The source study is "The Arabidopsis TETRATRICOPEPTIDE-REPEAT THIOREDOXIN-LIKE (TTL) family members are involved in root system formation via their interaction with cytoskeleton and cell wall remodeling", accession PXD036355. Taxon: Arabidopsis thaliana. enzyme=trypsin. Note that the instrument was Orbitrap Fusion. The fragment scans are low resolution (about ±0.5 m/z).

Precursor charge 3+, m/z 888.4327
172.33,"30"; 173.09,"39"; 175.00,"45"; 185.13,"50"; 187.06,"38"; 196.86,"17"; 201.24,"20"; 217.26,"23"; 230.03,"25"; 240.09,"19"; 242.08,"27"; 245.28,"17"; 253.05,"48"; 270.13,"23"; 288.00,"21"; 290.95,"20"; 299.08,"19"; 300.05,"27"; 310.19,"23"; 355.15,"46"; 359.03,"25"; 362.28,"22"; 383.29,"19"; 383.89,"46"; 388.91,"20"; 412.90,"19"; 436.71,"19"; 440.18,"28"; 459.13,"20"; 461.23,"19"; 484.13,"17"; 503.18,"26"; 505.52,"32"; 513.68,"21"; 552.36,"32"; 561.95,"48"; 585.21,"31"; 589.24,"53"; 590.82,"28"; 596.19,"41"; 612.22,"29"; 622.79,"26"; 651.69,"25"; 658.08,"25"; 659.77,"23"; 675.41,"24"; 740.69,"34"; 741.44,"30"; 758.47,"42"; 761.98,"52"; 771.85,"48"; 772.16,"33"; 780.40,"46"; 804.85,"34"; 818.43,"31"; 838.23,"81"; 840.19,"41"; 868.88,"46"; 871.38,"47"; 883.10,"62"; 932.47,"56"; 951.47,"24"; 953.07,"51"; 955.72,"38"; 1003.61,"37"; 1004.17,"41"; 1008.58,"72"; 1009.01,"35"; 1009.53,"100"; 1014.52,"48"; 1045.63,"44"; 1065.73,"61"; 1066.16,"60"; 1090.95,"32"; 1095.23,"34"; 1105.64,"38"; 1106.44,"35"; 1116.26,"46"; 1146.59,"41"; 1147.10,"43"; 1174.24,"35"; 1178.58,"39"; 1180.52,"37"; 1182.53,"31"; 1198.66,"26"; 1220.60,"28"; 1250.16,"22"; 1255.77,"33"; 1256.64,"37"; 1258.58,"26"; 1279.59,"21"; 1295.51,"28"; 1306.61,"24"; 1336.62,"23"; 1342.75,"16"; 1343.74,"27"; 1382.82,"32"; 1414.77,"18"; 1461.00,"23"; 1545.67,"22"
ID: DHMVLLEFVTAAGITH(+57.02)GM(+15.99)DELYK [possible]; or DHMVLLE(+57.02)FVTAAGITHGM(+15.99)DELYK [unlikely]
The doubt is over which residue is modified.
Peak assignments for the first candidate: 838.23: b7, 253.05: b2, 871.38: y7, 355.15: b6 2+, 840.19: y15 2+, 596.19: b5, 1256.64: b11, 1090.95: y19 2+, 552.36: y4, 242.08: b4 2+, 310.19: y2, 659.77: y11-H2O 2+, 1336.62: y11, 1250.16: b22-H2O 2+, 1279.59: y10, 299.08: b5 2+